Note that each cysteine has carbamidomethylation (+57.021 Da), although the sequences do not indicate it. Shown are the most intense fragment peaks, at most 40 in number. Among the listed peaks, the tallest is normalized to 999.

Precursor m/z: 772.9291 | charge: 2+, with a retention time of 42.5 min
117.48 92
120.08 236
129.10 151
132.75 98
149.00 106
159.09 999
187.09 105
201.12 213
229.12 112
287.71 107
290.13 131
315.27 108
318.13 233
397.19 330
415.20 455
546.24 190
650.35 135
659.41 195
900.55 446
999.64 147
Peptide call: EVWMVGALANTILK (90%)
Chemical formula: C71H117N17O19S | Calculated monoisotopic mass: 1543.8432 Da | Intensity explained: 78% | Bonds covered: 5 of 13 | Species: Anncaliia algerae | Neutral mass: 1543.844 Da
Ions assigned: 129.10 [y1-H2O], 159.09 [immonium W], 201.12 [a2], 229.12 [b2], 290.13 [internal-WM-CO], 318.13 [internal-WM], 397.19 [b3-H2O], 415.20 [b3], 546.24 [b4], 650.35 [y12-NH3 2+], 659.41 [y6], 900.55 [y9]

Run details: Source species: Anncaliia algerae. Recorded for this sample: material: purified polar tubes from germinated spores; extract: sequential extract: 2.5% SDS, then 2.5% SDS with 100 mM DTT. Enzyme: trypsin. These are HCD spectra acquired on Q Exactive HF.